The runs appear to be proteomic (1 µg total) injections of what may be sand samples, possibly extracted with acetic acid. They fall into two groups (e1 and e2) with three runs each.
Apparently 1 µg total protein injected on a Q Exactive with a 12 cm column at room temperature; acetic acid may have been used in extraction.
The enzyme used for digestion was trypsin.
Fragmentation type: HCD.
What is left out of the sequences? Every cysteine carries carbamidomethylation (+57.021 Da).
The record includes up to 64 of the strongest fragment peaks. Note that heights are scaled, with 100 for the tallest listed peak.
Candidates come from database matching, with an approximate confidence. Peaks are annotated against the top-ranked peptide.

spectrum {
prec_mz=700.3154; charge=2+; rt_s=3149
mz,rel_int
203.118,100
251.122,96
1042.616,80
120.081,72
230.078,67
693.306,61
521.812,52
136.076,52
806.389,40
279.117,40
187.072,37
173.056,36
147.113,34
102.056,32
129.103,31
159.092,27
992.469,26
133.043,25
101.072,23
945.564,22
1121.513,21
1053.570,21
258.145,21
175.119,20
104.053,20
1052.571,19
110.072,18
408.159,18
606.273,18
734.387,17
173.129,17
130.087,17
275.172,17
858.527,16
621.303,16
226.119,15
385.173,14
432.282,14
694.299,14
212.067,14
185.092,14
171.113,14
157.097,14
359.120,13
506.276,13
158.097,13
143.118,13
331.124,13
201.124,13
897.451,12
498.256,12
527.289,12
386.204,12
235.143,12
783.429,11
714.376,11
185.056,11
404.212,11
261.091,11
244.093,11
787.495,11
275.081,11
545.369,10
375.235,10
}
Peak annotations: a2 at 251.122, imm. F at 120.081, y6 at 693.306, y7 at 806.389, b2 at 279.117, y1 at 147.113, imm. E at 102.056, y1-H2O at 129.103, imm. W at 159.092, y8 at 992.469, imm. Q at 101.072, y9 at 1121.513, y2-NH3 at 258.145, imm. M at 104.053, b3 at 408.159, y5 at 606.273, y1-NH3 at 130.087, y2 at 275.172, y3-H2O at 386.204, y3 at 404.212
Hits:
- FMEWLSSDEQK, 99%
Modified residues: none
Calculated monoisotopic mass: 1398.6126 Da
Mass error: +2.6 ppm
Backbone bonds with an ion: 8 of 10
Measured neutral mass: 1398.616 Da
Further peaks fit a co-eluting peptide: DGGEPSAELLTAIK (2+), giving b2 at 173.056, b3 at 230.078, b4 at 359.120, y4 at 432.282, y5 at 545.369, y7 at 787.495, y8 at 858.527, y9 at 945.564, y10 at 1042.616